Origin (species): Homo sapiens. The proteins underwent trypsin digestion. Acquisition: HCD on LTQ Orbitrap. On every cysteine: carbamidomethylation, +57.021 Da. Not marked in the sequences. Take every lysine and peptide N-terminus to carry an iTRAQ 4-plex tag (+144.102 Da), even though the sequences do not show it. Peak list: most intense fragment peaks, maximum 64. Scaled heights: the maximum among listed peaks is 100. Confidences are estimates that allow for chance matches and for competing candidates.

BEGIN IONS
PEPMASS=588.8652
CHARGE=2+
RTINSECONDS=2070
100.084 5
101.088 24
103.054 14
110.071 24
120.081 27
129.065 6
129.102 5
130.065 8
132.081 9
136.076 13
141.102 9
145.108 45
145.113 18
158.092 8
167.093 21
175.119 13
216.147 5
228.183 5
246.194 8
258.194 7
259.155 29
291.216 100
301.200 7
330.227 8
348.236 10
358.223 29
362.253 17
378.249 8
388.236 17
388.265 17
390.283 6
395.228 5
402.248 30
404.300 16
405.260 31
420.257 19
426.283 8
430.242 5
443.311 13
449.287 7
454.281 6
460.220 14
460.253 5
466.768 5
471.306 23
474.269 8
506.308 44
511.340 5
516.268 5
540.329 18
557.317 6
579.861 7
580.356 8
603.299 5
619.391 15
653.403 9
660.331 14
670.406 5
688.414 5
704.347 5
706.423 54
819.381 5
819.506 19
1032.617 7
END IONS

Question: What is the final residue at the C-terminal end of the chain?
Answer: Lysine (K).

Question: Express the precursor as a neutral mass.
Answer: With 1.00728 as the proton mass, (m/z − 1.00728) × 2 = 1175.716 Da.

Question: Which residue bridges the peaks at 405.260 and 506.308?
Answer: The residue matching the gap of 101.048 is threonine (T), residue mass 101.048.

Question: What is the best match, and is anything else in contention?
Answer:
1. NVLSLTNK (firm)

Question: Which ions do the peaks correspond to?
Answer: 145.108 (tag ion), 259.155 (b1), 291.216 (y1), 330.227 (a2), 358.223 (b2), 388.236 (y2-NH3), 405.260 (y2), 443.311 (a3), 454.281 (b3-NH3), 471.306 (b3), 506.308 (y3), 540.329 (b4-H2O), 579.861 (p-H2O^2), 580.356 (p-NH3^2), 619.391 (y4), 688.414 (y5-H2O), 706.423 (y5), 819.506 (y6)

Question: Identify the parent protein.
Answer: Integrin beta-1 (ITGB1, P05556), residues 221 to 228.

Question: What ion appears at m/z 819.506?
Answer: The signal at m/z 819.506 corresponds to y6, namely the last 6 residues (LSLTNK), charge 1+.

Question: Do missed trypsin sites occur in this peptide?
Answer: No site was missed.

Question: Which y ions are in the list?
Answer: y1, y2, y3, y4, y5 and y6.